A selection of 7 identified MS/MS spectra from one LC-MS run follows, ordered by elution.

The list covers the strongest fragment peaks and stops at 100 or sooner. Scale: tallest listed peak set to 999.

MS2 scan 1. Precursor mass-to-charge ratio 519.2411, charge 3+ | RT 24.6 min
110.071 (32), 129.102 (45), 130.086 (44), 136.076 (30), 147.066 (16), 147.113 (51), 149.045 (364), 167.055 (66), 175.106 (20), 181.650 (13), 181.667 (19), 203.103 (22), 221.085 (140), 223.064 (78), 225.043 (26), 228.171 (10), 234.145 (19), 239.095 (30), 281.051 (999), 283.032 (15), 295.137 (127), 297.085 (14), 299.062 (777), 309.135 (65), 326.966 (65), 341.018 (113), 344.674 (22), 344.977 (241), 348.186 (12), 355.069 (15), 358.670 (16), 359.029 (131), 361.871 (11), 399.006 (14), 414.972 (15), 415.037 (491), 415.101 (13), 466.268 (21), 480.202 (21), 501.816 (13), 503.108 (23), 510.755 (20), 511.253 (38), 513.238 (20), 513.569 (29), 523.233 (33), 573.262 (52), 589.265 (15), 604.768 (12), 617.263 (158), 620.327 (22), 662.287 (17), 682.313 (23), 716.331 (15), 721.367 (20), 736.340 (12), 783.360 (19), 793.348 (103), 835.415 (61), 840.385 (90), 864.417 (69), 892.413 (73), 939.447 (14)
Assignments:
immonium H: 110.071
y(1)-H2O: 129.102
y(1)-NH3: 130.086
immonium Y: 136.076
y(1): 147.113
y(2): 234.145
b(4)(2+): 309.135
y(3): 348.186
b(5)(2+): 358.670
b(3): 480.202
y(4): 511.253
precursor-H2O(3+): 513.238
precursor-NH3(3+): 513.569
b(9)(2+): 523.233
a(4): 589.265
b(10)(2+): 604.768
b(4): 617.263
y(6): 682.313
b(5): 716.331
y(7): 783.360
y(8): 840.385
y(9): 939.447
Proposed peptide: RYC[Carbamidomethyl]HVGTGNYNSK 90%
PTMs: carbamidomethylation on C3
Order not shown by the fragments: R1-C3, G8-N9
Looks chimeric with: RGETEYGVK (2+), giving y(4) 466.268, b(5) 573.262, b(7) 793.348, b(8) 892.413

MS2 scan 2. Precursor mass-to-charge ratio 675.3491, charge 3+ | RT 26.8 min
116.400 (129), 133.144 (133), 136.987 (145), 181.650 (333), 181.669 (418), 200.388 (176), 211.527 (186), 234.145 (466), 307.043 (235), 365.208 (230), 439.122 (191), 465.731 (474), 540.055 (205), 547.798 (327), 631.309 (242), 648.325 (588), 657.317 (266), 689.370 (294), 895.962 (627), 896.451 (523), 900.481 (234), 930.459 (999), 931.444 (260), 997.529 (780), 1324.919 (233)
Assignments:
y(2): 234.145
b(3): 365.208
b(10)(2+): 465.731
y(11)(2+): 547.798
b(6)-NH3: 631.309
b(6): 648.325
y(7)-H2O: 657.317
b(19)(2+): 895.962
y(9): 900.481
b(10): 930.459
y(10): 997.529
Proposed peptide: ARHPGEPAGGPPPKPTAGDSK 90%
PTMs: none
Order not shown by the fragments: A1-H3, P4-E6, P7-G10, P13-D19, S20-K21

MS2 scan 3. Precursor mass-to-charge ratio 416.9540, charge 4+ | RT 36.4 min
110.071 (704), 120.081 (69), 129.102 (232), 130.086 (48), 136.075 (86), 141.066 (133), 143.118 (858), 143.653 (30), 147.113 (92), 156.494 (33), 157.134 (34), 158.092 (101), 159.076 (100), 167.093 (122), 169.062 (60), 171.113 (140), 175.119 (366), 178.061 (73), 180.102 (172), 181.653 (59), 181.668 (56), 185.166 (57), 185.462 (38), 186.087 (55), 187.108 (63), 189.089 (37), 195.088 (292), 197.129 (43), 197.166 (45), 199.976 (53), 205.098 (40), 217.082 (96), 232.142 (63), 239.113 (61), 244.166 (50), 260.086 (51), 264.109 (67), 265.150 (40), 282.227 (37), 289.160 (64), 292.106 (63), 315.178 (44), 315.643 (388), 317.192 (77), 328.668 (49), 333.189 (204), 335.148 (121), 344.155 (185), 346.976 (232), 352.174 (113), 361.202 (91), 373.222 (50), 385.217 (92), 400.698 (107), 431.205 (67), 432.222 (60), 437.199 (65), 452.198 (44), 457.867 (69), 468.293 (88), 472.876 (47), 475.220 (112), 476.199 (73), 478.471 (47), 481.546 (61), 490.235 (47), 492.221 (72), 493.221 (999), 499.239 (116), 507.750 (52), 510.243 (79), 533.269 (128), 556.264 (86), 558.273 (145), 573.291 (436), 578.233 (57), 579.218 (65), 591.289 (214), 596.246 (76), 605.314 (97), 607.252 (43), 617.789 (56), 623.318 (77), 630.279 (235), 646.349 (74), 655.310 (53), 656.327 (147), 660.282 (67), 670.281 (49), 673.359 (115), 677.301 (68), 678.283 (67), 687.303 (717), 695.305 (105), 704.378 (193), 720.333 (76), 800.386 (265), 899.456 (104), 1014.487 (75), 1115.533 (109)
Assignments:
immonium H: 110.071
int(TG-H2O): 141.066
a(2): 143.118
y(1)-NH3: 158.092
int(TG): 159.076
int(GH-CO): 167.093
b(2): 171.113
y(1): 175.119
int(AN): 186.087
int(TD-CO): 189.089
int(GH): 195.088
int(TD): 217.082
y(2): 232.142
int(HT): 239.113
y(3)-H2O: 315.178
y(5)(2+): 315.643
y(3): 333.189
y(6)-H2O(2+): 335.148
y(6)(2+): 344.155
y(7)(2+): 400.698
y(13)(3+): 475.220
y(4)-NH3: 476.199
y(4): 493.221
y(9)(2+): 507.750
y(10)(2+): 558.273
y(11)-H2O(2+): 617.789
y(5): 630.279
y(12)(2+): 655.310
y(6)-NH3: 670.281
y(6): 687.303
y(7): 800.386
y(8): 899.456
y(9): 1014.487
y(10): 1115.533
Proposed peptide: AVANGHTDVLGHC[Carbamidomethyl]TGR 99%
PTMs: carbamidomethylation on C13
Order not shown by the fragments: A1-V2, G5-H6

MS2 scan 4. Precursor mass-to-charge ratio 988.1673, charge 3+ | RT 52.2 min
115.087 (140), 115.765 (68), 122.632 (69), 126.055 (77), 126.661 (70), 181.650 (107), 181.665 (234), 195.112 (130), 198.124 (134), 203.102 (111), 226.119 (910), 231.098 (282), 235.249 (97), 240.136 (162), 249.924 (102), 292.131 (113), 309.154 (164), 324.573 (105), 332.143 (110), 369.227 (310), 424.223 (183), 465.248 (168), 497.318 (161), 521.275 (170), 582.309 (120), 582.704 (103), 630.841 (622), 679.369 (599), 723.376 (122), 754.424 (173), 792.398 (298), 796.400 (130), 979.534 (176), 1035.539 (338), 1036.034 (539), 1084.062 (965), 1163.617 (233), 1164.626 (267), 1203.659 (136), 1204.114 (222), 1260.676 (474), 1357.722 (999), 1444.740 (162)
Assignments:
int(PP): 195.112
int(PQ-CO): 198.124
a(2): 203.102
int(PQ): 226.119
b(2): 231.098
int(PAA): 240.136
b(3): 332.143
y(3): 369.227
int(TPQP): 424.223
int(PQPAA): 465.248
y(4): 497.318
int(PPPSAA): 521.275
y(10)(2+): 582.309
y(11)(2+): 630.841
y(12)(2+): 679.369
y(6): 754.424
y(8): 979.534
y(20)(2+): 1035.539
y(20)(2+) iso1: 1036.034
y(21)(2+): 1084.062
y(10): 1163.617
y(10) iso1: 1164.626
y(11): 1260.676
y(12): 1357.722
y(13): 1444.740
Proposed peptide: TETPQPAAPPPSAATTSPPPSPQQEKPPR 90%
PTMs: none
Order not shown by the fragments: T1-E2, P4-A8, P10-T16, P20-S21, P22-Q23, Q24-E25, P27-R29

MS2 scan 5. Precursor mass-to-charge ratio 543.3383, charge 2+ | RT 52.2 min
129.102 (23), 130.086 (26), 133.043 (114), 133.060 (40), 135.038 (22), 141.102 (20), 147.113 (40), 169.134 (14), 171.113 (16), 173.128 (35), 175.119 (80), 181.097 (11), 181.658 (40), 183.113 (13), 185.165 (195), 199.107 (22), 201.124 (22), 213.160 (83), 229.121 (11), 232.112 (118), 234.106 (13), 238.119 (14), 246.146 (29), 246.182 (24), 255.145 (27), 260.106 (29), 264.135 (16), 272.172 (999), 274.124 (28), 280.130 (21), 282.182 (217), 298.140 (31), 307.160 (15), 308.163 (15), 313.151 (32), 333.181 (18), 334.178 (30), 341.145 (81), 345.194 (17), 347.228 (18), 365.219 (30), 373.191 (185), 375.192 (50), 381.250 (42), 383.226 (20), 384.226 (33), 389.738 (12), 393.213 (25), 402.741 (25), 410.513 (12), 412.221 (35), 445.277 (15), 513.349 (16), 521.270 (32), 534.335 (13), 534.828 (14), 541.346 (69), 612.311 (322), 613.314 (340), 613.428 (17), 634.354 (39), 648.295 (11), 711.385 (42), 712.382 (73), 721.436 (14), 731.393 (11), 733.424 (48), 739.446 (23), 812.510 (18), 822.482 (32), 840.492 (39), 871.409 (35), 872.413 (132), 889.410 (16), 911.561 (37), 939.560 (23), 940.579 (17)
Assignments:
y(1)-H2O: 129.102
y(1)-NH3: 130.086
y(1): 147.113
y(2): 246.182
y(3): 347.228
a(5): 513.349
precursor-H2O(2+): 534.335
precursor-NH3(2+): 534.828
b(5): 541.346
b(7)-H2O: 721.436
b(7): 739.446
b(8)-H2O: 822.482
b(8): 840.492
y(9)-H2O: 911.561
b(9): 939.560
Proposed peptide: RLASLPTTVK 90%
PTMs: none
Order not shown by the fragments: R1-L5, P6-T7

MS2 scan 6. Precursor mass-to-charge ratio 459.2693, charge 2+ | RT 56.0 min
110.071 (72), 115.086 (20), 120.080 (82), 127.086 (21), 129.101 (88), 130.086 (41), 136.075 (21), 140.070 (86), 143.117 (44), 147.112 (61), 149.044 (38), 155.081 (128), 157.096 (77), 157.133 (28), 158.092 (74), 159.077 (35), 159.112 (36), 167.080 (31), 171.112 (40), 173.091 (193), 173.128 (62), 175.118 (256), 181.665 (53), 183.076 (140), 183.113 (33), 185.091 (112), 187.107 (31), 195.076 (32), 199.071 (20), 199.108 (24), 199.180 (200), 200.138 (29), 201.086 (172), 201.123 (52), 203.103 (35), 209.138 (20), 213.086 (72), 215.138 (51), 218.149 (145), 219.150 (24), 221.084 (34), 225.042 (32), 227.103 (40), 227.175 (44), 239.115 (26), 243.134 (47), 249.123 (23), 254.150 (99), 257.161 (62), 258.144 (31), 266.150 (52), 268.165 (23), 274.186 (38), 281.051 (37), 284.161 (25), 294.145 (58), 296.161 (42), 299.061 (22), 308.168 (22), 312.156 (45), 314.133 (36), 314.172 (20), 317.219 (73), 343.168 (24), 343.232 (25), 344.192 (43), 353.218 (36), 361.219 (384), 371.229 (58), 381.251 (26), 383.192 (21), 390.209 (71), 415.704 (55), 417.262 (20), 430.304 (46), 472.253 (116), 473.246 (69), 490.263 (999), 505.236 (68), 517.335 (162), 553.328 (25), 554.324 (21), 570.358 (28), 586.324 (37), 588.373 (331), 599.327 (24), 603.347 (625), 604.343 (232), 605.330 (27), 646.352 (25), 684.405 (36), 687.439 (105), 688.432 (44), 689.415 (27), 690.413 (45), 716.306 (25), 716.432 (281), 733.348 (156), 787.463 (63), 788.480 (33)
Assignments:
y(1)-H2O: 129.101
y(1)-NH3: 130.086
y(1): 147.112
y(2)-H2O: 200.138
y(2)-NH3: 201.123
a(2): 203.103
b(2)-H2O: 213.086
y(2): 218.149
b(3)-H2O: 312.156
y(3): 317.219
b(4)-H2O: 383.192
y(4): 430.304
y(5): 517.335
y(6)-H2O: 570.358
y(6): 588.373
y(7): 687.439
y(8): 788.480
Proposed peptide: ETVASLVAK 99%
PTMs: none
Order not shown by the fragments: none
Looks chimeric with: EALIESVR (2+), giving y(1) 175.118, b(2) 201.086, y(2) 274.186, b(3) 314.172, y(3) 361.219, y(4) 490.263, y(5) 603.347, y(6) 716.432, y(7) 787.463

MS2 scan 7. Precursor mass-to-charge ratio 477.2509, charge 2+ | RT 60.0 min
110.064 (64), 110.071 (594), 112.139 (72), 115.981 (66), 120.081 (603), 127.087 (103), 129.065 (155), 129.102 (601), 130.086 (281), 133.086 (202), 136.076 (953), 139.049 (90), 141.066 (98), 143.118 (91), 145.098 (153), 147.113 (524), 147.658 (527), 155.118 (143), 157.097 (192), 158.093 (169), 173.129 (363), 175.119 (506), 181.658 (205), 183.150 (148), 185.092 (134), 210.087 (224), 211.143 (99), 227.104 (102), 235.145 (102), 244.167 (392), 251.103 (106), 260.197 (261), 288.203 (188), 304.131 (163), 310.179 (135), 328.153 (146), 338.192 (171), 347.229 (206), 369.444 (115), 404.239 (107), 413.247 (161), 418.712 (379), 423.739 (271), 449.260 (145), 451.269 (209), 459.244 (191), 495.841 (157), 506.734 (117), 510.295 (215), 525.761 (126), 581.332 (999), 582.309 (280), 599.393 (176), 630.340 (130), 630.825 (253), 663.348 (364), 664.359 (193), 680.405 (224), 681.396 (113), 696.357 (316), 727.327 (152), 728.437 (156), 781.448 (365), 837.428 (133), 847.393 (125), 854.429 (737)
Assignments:
immonium F: 120.081
a(2): 129.102
y(1)-NH3: 130.086
y(1): 147.113
b(2): 157.097
y(2): 260.197
y(3): 347.229
y(8)-H2O(2+): 418.712
y(5): 581.332
y(6): 696.357
y(8): 854.429
Proposed peptide: VGTDSFSLK 99%
PTMs: none
Order not shown by the fragments: S5-F6

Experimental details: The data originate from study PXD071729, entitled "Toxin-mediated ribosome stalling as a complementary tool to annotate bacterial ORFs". The sample material stems from Mycobacterium tuberculosis H37Rv. Cleavage enzyme: trypsin. Analysis was carried out on Orbitrap Eclipse.